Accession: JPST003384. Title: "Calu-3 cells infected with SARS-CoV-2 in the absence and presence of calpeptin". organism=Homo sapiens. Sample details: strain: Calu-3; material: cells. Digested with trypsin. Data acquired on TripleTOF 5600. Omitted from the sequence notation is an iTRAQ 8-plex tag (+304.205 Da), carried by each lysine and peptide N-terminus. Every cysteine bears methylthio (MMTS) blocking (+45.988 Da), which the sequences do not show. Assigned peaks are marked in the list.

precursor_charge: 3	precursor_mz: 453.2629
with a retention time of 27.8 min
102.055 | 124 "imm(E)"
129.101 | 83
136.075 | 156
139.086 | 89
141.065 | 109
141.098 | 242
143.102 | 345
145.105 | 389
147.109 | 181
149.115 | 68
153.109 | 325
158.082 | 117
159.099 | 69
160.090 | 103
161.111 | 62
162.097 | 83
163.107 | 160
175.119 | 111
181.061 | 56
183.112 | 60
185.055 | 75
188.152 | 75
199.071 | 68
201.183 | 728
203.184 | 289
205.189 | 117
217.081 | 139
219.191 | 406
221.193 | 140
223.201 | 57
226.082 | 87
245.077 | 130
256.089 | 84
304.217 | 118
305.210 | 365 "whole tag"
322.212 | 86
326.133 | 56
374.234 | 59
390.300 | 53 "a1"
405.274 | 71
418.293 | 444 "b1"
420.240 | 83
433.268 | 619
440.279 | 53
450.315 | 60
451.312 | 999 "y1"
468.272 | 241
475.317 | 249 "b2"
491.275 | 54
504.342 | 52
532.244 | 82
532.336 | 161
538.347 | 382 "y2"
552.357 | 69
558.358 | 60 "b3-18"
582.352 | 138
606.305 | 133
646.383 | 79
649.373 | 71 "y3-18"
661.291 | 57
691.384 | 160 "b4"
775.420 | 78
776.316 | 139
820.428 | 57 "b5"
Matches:
  LGTDESK: confident
Mods: only the fixed ones
Molecular formula: C44[13C]14H100N14[15N]2O20
Theoretical neutral mass: 1356.7710 Da
Mass error: -3.1 ppm
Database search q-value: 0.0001
Precursor neutral mass: 1356.767 Da
Order not shown by the fragments: T3-D4